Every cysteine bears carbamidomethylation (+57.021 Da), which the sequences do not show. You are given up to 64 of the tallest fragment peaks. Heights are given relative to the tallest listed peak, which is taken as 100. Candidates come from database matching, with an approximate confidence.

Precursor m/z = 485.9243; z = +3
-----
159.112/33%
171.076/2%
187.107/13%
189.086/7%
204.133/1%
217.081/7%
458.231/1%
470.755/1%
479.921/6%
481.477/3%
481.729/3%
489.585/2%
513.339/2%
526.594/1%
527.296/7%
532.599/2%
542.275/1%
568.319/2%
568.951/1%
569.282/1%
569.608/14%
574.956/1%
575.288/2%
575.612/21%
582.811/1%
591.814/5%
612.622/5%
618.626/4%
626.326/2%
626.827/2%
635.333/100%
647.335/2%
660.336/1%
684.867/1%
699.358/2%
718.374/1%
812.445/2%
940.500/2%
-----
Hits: {"SVSEIQLMHNLGK": "99%"}
Calculated monoisotopic mass: 1454.7551 Da | Precursor mass error: -2.8 ppm | Precursor neutral mass: 1454.751 Da
Identified fragments:
| m/z | ion |
|---|---|
| 204.133 | y2 |
| 159.112 | y3++ |
| 568.319 | y5 |
| 699.358 | y6 |
| 812.445 | y7 |
| 940.500 | y8 |
| 470.755 | y8++ |
| 527.296 | y9++ |
| 591.814 | y10++ |
| 635.333 | y11++ |
| 684.867 | y12++ |
| 187.107 | b2 |
| 582.811 | y10-H2O++ |
| 479.921 | prec-H2O+++ |
| 189.086 | int SE-CO |
| 217.081 | int SE |

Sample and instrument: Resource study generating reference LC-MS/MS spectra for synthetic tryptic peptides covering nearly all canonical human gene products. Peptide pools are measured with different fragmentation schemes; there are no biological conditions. Experimental condition: run type: standard. The fragmentation method was HCD. Material: synthetic peptides.